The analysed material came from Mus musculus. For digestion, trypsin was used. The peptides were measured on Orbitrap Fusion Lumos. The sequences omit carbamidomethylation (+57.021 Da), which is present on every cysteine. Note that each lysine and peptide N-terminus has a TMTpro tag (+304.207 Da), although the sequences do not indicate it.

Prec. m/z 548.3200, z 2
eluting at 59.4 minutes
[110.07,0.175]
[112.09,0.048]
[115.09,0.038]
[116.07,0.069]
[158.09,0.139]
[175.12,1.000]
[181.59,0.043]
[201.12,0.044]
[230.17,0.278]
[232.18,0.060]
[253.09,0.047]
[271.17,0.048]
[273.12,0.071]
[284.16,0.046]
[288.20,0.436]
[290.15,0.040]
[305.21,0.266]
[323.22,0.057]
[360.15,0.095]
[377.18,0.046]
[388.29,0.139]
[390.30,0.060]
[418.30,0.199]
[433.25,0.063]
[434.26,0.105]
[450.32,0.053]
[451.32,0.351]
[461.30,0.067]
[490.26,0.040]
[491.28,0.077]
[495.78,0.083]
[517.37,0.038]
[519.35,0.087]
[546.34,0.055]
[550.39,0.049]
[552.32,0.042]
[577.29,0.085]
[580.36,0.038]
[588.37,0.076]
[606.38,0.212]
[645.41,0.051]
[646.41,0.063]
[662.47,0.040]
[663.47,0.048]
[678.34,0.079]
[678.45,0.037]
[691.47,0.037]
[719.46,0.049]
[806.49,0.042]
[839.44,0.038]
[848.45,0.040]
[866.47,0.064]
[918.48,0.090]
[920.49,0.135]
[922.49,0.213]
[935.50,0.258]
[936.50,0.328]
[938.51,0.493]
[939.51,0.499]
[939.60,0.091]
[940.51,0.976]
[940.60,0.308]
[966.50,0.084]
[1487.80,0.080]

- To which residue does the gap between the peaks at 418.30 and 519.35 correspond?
  The difference is 101.05, which corresponds to threonine (T), residue mass 101.05.

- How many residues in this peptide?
  7 residues in total.

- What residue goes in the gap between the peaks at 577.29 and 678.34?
  Gap 101.05: threonine (T), residue mass 101.05.

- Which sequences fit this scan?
  LTSLSDR 99%

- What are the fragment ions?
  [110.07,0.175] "n/a"
[112.09,0.048] "imm. R-NH3"
[115.09,0.038] "n/a"
[116.07,0.069] "n/a"
[158.09,0.139] "y1-NH3"
[175.12,1.000] "y1"
[181.59,0.043] "n/a"
[201.12,0.044] "n/a"
[230.17,0.278] "n/a"
[232.18,0.060] "n/a"
[253.09,0.047] "n/a"
[271.17,0.048] "n/a"
[273.12,0.071] "y2-NH3"
[284.16,0.046] "n/a"
[288.20,0.436] "n/a"
[290.15,0.040] "y2"
[305.21,0.266] "cleaved tag"
[323.22,0.057] "n/a"
[360.15,0.095] "y3-NH3"
[377.18,0.046] "y3"
[388.29,0.139] "n/a"
[390.30,0.060] "a1"
[418.30,0.199] "b1"
[433.25,0.063] "n/a"
[434.26,0.105] "n/a"
[450.32,0.053] "n/a"
[451.32,0.351] "n/a"
[461.30,0.067] "n/a"
[490.26,0.040] "y4"
[491.28,0.077] "n/a"
[495.78,0.083] "n/a"
[517.37,0.038] "n/a"
[519.35,0.087] "b2"
[546.34,0.055] "n/a"
[550.39,0.049] "n/a"
[552.32,0.042] "n/a"
[577.29,0.085] "y5"
[580.36,0.038] "n/a"
[588.37,0.076] "b3-H2O"
[606.38,0.212] "b3"
[645.41,0.051] "n/a"
[646.41,0.063] "n/a"
[662.47,0.040] "n/a"
[663.47,0.048] "n/a"
[678.34,0.079] "y6"
[678.45,0.037] "n/a"
[691.47,0.037] "a4"
[719.46,0.049] "b4"
[806.49,0.042] "b5"
[839.44,0.038] "n/a"
[848.45,0.040] "n/a"
[866.47,0.064] "n/a"
[918.48,0.090] "n/a"
[920.49,0.135] "n/a"
[922.49,0.213] "n/a"
[935.50,0.258] "n/a"
[936.50,0.328] "n/a"
[938.51,0.493] "n/a"
[939.51,0.499] "n/a"
[939.60,0.091] "n/a"
[940.51,0.976] "n/a"
[940.60,0.308] "n/a"
[966.50,0.084] "n/a"
[1487.80,0.080] "n/a"

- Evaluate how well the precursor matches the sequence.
  Error -0.2 ppm vs. calculated m/z 548.3201.

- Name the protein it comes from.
  Complement C4-A (C4a, A0AAQ4VMX2), residues 1494 to 1500 (shared; other genes: 5).

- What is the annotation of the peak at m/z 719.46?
  The ion observed at m/z 719.46 is b4. It represents the first 4 residues (LTSL), charge 1+.